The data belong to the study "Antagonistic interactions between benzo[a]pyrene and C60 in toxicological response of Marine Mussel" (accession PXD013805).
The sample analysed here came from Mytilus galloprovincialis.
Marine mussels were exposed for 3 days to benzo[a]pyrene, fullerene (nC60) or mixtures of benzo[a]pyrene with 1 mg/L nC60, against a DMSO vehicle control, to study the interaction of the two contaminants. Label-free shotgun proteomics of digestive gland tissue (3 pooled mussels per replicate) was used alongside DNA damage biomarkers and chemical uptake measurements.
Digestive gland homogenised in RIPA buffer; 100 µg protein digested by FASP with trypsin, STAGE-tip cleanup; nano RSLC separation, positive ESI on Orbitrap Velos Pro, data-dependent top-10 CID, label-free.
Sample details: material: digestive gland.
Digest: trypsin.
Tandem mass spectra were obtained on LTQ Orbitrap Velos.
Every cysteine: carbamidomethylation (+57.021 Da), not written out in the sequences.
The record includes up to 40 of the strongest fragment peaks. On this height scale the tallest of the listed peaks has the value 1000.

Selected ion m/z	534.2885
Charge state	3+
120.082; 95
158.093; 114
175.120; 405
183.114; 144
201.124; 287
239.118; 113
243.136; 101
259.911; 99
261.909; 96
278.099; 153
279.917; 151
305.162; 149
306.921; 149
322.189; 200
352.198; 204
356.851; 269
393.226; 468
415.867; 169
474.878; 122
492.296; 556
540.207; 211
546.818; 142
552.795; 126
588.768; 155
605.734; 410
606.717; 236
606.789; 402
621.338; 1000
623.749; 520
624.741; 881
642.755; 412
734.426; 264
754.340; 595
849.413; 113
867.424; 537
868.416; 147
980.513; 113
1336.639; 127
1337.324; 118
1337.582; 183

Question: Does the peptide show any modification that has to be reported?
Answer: Negative.

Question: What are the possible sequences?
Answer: TIHTADDLLEVAFR
Posterior probability: 99%

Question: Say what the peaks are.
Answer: 175.12 (y_1 +R), 322.19 (y_2 +F), 393.23 (y_3 +A), 492.30 (y_4 +V), 621.34 (y_5 +E), 734.43 (y_6 +L), 352.20 (b_3 +TIH), 754.34 (b_7), 867.42 (b_8 +L), 980.51 (b_9 +L), 158.09 (y_1-17), 305.16 (y_2-17), 849.41 (b_8-18), 243.14 (int(LE)), 120.08 (imm. F)

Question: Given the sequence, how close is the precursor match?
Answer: +11.2 ppm, based on a calculated m/z of 534.2825.